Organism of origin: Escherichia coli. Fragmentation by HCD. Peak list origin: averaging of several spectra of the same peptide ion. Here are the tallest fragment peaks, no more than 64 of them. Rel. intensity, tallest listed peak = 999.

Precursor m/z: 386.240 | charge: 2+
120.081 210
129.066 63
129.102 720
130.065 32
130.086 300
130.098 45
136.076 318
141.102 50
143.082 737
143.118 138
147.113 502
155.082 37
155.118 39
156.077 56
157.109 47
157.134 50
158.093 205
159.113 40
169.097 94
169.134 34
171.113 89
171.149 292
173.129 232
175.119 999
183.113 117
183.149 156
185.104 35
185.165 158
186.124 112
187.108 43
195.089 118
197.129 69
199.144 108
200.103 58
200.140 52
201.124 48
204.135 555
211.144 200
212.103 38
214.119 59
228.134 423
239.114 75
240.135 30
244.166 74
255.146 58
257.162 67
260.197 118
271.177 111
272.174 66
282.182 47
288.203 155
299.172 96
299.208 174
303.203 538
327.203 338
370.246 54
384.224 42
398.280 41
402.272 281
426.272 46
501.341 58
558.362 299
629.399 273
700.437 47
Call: AAAGVVVGK - 0.99
Molecular formula: C34H62N10O10 | Calculated monoisotopic mass: 770.4650 Da | Bonds covered: 8 of 8 | Source protein: Bifunctional protein HldE (hldE, P76658) | Location: 289-297 | Protein's organism: Escherichia coli
Labelled peaks: 143.082 b2; 129.102 y1-H2O; 204.135 y2; 303.203 y3; 147.113 y1; 228.134 internal AGV; 327.203 internal AGVV; 130.086 y1-NH3; 558.362 y6; 402.272 y4; 629.399 y7; 186.124 a3; 299.172 internal AAGV; 214.119 b3; 200.103 internal AAG; 501.341 y5; 700.437 y8; 187.108 y2-NH3